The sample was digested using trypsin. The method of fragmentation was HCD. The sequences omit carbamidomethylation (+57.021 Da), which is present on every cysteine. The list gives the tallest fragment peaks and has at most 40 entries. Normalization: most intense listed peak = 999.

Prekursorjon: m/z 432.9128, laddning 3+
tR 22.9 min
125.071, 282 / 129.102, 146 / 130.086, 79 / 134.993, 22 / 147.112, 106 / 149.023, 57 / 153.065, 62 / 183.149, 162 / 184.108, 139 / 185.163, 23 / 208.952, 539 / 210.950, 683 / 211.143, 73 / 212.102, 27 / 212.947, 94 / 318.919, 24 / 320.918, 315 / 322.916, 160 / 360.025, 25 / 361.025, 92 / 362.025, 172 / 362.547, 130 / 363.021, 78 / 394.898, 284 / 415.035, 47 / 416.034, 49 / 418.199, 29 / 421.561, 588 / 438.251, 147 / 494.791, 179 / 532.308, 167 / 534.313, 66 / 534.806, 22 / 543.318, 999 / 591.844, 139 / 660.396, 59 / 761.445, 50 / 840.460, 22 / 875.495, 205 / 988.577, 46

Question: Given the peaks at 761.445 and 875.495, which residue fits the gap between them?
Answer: The peaks are 114.050 apart, matching asparagine (N) with residue mass 114.043.

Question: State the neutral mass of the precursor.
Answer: 1295.717 Da, the result of (m/z minus 1.00728) times 3.

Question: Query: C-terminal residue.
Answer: K = lysine.

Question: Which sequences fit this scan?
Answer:
#1 NPPINTKSQAVK (99%)

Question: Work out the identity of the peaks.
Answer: y1-H2O+ 129.102; y1-NH3+ 130.086; y1+ 147.112; a2+ 184.108; b2+ 212.102; y10+++ 362.547; y11+++ 394.898; y8++ 438.251; y9++ 494.791; y5+ 532.308; y10-H2O++ 534.313; y10-NH3++ 534.806; y10++ 543.318; y11++ 591.844; y6+ 660.396; y7+ 761.445; y8+ 875.495; y9+ 988.577